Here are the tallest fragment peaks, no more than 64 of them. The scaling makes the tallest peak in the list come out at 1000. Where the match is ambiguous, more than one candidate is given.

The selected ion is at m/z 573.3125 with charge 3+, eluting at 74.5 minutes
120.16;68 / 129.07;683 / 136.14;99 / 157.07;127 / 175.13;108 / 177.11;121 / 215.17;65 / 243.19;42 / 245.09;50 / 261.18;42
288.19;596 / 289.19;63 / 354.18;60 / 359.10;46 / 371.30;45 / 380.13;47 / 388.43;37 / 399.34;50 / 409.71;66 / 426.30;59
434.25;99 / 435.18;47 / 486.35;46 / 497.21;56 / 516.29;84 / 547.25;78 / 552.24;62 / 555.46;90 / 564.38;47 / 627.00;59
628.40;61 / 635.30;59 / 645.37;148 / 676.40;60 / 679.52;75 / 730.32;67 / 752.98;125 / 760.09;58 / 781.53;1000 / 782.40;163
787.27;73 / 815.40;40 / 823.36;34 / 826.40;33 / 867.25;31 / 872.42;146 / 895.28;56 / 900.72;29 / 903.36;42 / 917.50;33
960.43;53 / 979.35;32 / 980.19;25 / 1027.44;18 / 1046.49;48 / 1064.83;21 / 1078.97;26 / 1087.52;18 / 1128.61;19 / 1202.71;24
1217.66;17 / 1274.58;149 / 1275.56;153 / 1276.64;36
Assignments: 120.16 [imm. F], 129.07 [a2], 157.07 [b2], 175.13 [y1], 288.19 [y2], 516.29 [y4], 628.40 [y5-17], 645.37 [y5], 679.52 [y12(2+)], 752.98 [y13(2+)], 781.53 [y14(2+)], 815.40 [y7], 872.42 [y8], 903.36 [b9], 960.43 [b10], 1202.71 [b12]
Suggested sequence: GVGFDRTLGGLEIDLR
Estimated probability: 99%
Alternatives: none found
Modifications: none
Theoretical neutral mass: 1716.9159 Da
Explained intensity: 55%
Residues the ladder does not order: G1-V2, D5-L8, I13-D14

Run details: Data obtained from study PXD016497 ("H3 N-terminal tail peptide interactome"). Biological source: Xenopus laevis. Recorded for this sample: material: egg extract; extract: biotinylated H3.3 N-terminal tail peptide pull-down, streptavidin beads. The digesting enzyme was trypsin. The fragmentation method was HCD, and the measurements were made on Orbitrap Fusion. Fragment m/z values are accurate only to about 0.5.